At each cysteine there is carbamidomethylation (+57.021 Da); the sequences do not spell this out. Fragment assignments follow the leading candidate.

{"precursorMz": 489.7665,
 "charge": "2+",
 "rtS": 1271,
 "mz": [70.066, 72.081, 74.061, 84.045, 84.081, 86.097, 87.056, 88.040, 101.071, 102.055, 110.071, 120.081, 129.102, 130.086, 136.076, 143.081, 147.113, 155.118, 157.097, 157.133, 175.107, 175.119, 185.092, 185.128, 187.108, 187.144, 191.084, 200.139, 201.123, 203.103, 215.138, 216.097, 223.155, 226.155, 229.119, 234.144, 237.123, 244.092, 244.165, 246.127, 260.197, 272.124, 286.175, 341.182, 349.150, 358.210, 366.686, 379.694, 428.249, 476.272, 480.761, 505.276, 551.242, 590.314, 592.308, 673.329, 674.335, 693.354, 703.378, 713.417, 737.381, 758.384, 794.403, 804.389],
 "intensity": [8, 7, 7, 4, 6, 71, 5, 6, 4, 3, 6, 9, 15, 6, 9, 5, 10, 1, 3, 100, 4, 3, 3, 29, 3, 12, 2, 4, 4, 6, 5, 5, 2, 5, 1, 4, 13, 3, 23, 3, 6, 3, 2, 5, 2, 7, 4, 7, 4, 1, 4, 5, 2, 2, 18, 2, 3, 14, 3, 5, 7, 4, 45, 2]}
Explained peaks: 70.066 is immonium P, 74.061 is immonium T, 84.081 is immonium K-NH3, 86.097 is immonium L/I, 87.056 is immonium N, 120.081 is immonium F, 129.102 is y1-H2O, 130.086 is y1-NH3, 147.113 is y1, 157.133 is a2, 175.107 is int(TT-CO), 185.092 is int(TT-H2O), 185.128 is b2, 187.144 is int(IT-CO), 203.103 is int(TT), 215.138 is int(IT), 226.155 is y2-H2O, 244.165 is y2, 286.175 is b3, 341.182 is y3-NH3, 349.150 is int(SFN), 358.210 is y3, 480.761 is precursor-H2O^2+, 505.276 is y4, 592.308 is y5, 693.354 is y6, 794.403 is y7
Interpretation: AITTSFNPK
Conf.: 0.99
Elemental formula: C44H71N11O14; Precursor mass error: +0.3 ppm; Bonds covered: 7 of 8; Species: Nezara viridula; Stretches of unproven order: A1-I2

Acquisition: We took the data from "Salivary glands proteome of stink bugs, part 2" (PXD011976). The sample was obtained from Nezara viridula. Sample details: material: salivary glands; sex and stage: mature female; extract: soluble protein extract, trypsin digest. Digestion was done with trypsin. These spectra were measured on Q Exactive Plus.